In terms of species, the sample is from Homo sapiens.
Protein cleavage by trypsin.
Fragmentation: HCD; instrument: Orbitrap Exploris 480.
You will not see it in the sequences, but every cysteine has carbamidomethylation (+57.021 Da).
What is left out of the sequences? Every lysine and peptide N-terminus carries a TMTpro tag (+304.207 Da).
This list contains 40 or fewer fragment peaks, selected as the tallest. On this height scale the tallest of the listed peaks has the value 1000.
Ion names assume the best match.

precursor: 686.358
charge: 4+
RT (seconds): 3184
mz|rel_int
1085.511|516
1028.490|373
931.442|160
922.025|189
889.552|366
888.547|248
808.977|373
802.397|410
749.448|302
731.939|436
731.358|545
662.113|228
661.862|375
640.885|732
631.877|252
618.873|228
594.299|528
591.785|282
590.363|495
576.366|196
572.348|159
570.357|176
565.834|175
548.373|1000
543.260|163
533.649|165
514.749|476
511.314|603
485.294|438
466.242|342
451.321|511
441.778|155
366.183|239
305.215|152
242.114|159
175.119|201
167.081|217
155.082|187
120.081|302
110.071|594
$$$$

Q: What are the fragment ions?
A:
y1+ +R	175.12
y4+ +GFS	466.24
y5+ +Q	594.30
y6+ +H	731.36
y6++	366.18
y7+ +A	802.40
y8+ +E	931.44
y9+ +P	1028.49
y9++	514.75
y10+ +G	1085.51
y10++	543.26
y11++ +P	591.79
b5++	441.78
b6++ +S	485.29
b8++ +PL	590.36
b9++ +T	640.89
b2-NH3+	572.35
b9-H2O++	631.88
b11-H3PO4++	731.94
b13-H3PO4++	808.98
b15-H3PO4++	922.03
p-H3PO4++++	661.86
int. PG	155.08
imm(H)	110.07
imm(F)	120.08
cleaved tag	305.22
p-H3PO4++++ isotope	662.11

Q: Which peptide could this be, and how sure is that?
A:
* RQPPVSPLTLS[Phospho]PGPEAHQGFSR (0.90)
* RQPPVSPLT[Phospho]LSPGPEAHQGFSR (0.05)
Localization is not certain.

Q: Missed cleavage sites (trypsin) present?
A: n = 1; after R1.

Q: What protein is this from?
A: CREB-regulated transcription coactivator 3 (CRTC3, Q6UUV7), residues 386 to 407.

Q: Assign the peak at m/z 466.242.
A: Peak m/z 466.242 -> y4+: the last 4 residues (GFSR), charge 1+.

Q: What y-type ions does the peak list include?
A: y1, y4, y5, y6, y7, y8, y9, y10 and y11.